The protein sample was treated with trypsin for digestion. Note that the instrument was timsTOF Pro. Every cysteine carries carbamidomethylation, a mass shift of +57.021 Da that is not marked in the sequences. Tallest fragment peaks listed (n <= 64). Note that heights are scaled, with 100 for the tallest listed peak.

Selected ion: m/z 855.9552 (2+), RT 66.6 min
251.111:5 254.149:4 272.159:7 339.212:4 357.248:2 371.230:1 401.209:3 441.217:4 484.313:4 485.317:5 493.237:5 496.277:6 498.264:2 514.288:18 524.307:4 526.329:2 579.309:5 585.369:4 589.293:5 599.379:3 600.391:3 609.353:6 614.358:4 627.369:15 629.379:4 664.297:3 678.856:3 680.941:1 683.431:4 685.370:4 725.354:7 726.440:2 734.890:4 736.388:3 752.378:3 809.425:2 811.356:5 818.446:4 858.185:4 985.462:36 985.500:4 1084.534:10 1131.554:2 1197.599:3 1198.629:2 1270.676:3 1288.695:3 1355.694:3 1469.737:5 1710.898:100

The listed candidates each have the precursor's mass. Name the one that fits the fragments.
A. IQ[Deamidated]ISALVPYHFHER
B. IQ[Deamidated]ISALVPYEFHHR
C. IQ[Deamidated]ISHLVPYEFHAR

A (IQ[Deamidated]ISALVPYHFHER). b and y ions that find a matching peak: 12 for A, 10 for B and 2 for C.

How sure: very likely, 95%
Explained peaks:
parent: 1710.90
y7: 985.46
b5: 514.29
b6: 627.37
y8: 1084.53
internal ISA: 272.16
y5: 725.35
b5-H2O: 496.28
b6-H2O: 609.35
internal PYHFHE: 811.36
y7++: 493.24
internal ISA-H2O: 254.15
y3: 441.22
y12++: 734.89
y11: 1355.69
b11: 1270.68
y9: 1197.60
a6: 599.38
b7: 726.44
internal SALV: 371.23